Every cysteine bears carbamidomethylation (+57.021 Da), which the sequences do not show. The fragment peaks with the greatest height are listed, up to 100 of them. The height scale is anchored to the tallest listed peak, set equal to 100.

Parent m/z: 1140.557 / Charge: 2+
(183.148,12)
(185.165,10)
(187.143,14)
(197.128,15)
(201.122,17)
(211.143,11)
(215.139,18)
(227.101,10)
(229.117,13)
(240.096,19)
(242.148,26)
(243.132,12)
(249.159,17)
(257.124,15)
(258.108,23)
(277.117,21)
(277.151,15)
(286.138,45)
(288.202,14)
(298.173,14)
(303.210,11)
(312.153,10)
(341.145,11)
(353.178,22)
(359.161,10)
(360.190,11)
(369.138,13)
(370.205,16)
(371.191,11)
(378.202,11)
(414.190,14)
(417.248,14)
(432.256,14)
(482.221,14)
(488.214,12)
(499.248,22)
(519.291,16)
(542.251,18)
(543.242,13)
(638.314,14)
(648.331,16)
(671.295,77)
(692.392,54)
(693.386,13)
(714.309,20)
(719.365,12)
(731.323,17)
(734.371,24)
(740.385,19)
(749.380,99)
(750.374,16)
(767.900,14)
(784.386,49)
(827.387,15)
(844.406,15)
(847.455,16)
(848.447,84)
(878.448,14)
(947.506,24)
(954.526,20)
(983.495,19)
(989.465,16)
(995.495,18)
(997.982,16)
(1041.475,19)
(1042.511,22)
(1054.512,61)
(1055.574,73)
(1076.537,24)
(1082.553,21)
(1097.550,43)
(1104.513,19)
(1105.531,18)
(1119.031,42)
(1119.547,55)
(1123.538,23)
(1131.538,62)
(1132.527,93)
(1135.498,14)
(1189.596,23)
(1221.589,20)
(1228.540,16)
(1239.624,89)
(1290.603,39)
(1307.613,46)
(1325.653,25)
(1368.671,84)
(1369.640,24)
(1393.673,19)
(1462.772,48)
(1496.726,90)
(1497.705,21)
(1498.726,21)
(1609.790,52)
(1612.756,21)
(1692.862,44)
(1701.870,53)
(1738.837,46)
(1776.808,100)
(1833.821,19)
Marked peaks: [(303.210, "y2+ +KR"), (432.256, "y3+ +E"), (519.291, "y4+ +S"), (648.331, "y5+ +E"), (749.380, "y6+ +T"), (848.447, "y7+ +V"), (947.506, "y8+ +V"), (1076.537, "y9+ +E"), (1239.624, "y10+ +Y"), (1368.671, "y11+ +E"), (1496.726, "y12+ +Q"), (1609.790, "y13+ +L"), (1738.837, "y14+ +E"), (997.982, "y16++ +QQ"), (1054.512, "y17++ +L"), (286.138, "b2+ +(+43.01)-EL"), (414.190, "b3+ +Q"), (542.251, "b4+ +Q"), (671.295, "b5+ +E"), (784.386, "b6+ +L"), (1041.475, "b8+ +QE"), (1221.589, "y10-H2O+"), (989.465, "y16-NH3++"), (1131.538, "precursor-H2O++"), (353.178, "int QEL-H2O"), (370.205, "int LQQ"), (371.191, "int QEL"), (499.248, "int LQQE")]
Potential peptides:
  (+43.01)-ELQQELQEYEVVTESEKR (0.99)
PTMs: carbamylation on the N-terminus | Chemical formula: C96H154N26O38 | Theoretical neutral mass: 2279.0917 Da | Bonds covered: 16 of 17 | Source protein: Synapse-associated protein 1 (SYAP1, Q96A49) | Taxon: Homo sapiens

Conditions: This one is from Homo sapiens. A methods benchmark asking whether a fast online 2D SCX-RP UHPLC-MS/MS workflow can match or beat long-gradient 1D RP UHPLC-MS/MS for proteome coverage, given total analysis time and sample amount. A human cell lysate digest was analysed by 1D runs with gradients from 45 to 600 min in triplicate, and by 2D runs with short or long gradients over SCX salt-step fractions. Sample details: material: cell lysate tryptic digest; method: 1D RP UHPLC-MS/MS, 240 min gradient. Proteolytic enzyme: trypsin. Fragmentation used: HCD.